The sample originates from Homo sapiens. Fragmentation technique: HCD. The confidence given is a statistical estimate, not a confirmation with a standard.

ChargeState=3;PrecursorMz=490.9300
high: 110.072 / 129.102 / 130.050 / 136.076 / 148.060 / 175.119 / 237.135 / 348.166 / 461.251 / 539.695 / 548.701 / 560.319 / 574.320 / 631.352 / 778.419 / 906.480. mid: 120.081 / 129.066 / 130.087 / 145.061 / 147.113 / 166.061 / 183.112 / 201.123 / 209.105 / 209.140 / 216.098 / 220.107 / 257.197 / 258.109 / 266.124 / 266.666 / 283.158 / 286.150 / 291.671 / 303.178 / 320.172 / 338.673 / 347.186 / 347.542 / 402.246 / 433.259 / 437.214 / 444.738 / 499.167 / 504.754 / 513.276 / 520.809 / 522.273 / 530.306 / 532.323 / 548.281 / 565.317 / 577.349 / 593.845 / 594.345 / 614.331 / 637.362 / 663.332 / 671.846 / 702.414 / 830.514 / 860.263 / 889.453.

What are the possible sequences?
KDLAHQFTQVQR (prob. 99%)

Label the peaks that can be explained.
  110.072 immonium H
  778.419 y6
  631.352 y5
  175.119 y1
  906.480 y7
  530.306 y4
  120.081 immonium F
  522.273 y8(2+)
  671.846 y11(2+)
  402.246 y3
  283.158 b5(2+)
  338.673 b6-NH3(2+)
  663.332 y11-NH3(2+)
  303.178 y2
  513.276 y4-NH3
  347.186 b6(2+)
  889.453 y7-NH3
  286.150 y2-NH3
  444.738 y7-H2O(2+)
  437.214 int. DLAH
  614.331 y10(2+)
  548.281 b5-NH3

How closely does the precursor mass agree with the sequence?
m/z (calc) = 490.9319; error = -3.9 ppm.

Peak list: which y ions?
y1, y2, y3, y4, y5, y6, y7, y8, y10 and y11.

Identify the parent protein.
ADP-ribosyl cyclase/cyclic ADP-ribose hydrolase 1 (CD38, P28907), residues 129 to 140.